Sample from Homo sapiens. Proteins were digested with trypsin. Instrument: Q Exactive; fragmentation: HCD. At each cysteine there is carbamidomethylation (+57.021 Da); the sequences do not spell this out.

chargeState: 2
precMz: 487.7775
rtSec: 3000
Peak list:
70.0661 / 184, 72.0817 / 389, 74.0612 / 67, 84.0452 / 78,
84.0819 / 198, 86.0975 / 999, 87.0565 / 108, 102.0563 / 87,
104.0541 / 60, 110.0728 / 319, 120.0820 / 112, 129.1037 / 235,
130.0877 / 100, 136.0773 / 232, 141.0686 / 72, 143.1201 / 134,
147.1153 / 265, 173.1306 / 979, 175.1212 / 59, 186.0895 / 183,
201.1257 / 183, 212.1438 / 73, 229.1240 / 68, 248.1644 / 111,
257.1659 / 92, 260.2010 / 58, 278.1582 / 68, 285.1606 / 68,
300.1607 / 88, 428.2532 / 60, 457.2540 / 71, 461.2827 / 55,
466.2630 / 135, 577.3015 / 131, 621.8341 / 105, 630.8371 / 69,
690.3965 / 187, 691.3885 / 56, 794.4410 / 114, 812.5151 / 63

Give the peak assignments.
72.0817: imm V
84.0819: imm K-NH3
86.0975: imm L/I
87.0565: a2
104.0541: imm M
129.1037: y1-H2O
130.0877: y1-NH3
147.1153: y1
186.0895: b3
257.1659: a4
278.1582: y2
285.1606: b4
300.1607: int(LAD)
690.3965: y6

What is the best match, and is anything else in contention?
{"GGAVLADIMK": "firm"}

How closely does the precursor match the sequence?
A theoretical m/z of 487.7706 puts the error at +14.1 ppm.

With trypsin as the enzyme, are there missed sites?
None were missed.

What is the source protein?
Actin-related protein 2 (ACTR2, P61160), residues 357 to 366.